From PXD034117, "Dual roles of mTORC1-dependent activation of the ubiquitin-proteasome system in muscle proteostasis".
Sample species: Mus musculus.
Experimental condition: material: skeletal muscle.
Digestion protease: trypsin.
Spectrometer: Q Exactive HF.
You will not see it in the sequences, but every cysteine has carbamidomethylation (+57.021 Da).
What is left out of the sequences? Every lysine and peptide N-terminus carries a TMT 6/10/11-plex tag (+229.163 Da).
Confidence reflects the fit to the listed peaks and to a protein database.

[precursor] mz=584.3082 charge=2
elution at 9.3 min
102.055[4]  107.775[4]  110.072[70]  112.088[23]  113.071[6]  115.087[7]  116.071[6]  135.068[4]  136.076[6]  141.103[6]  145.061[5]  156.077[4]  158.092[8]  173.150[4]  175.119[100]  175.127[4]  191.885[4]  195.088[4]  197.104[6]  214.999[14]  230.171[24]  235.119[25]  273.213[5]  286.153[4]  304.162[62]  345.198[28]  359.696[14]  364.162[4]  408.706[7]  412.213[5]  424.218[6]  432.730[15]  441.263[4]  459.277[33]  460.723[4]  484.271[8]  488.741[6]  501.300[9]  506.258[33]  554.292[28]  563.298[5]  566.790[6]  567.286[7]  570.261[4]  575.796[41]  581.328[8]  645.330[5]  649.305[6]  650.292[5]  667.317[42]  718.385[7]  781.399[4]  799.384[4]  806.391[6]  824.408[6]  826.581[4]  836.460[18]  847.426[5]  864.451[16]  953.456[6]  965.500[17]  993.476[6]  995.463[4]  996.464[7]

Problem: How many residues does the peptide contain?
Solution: 7 amino acid residues.

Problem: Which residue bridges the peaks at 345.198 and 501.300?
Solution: The gap comes to 156.102. The residue that fits is arginine (R), residue mass 156.101.

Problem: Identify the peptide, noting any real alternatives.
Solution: DRPHEER (probable)

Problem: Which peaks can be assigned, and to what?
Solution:
m/z 175.119: y1
m/z 110.072: Imm-H
m/z 304.162: y2
m/z 667.317: y5
m/z 575.796: precursor-NH3^2
m/z 345.198: b1
m/z 235.119: internal PH
m/z 230.171: whole tag
m/z 112.088: Imm-R-NH3
m/z 836.460: a5
m/z 864.451: b5
m/z 432.730: b5^2
m/z 359.696: b4-NH3^2
m/z 501.300: b2
m/z 484.271: b2-NH3
m/z 581.328: b3-NH3
m/z 158.092: y1-NH3
m/z 718.385: b4-NH3
m/z 649.305: y5-H2O
m/z 488.741: b6-NH3^2
m/z 424.218: b5-NH3^2
m/z 806.391: y6-NH3
m/z 412.213: y6^2
m/z 847.426: b5-NH3
m/z 650.292: y5-NH3
m/z 102.055: Imm-E
m/z 286.153: y2-H2O
m/z 364.162: internal PHE
m/z 570.261: y4

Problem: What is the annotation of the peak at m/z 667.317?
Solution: m/z 667.317 represents y5, namely the last 5 residues (PHEER), charge 1+.

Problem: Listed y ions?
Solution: y1, y2, y4, y5 and y6.

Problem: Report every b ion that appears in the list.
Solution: b1, b2 and b5.

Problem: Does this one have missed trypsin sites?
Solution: None were missed.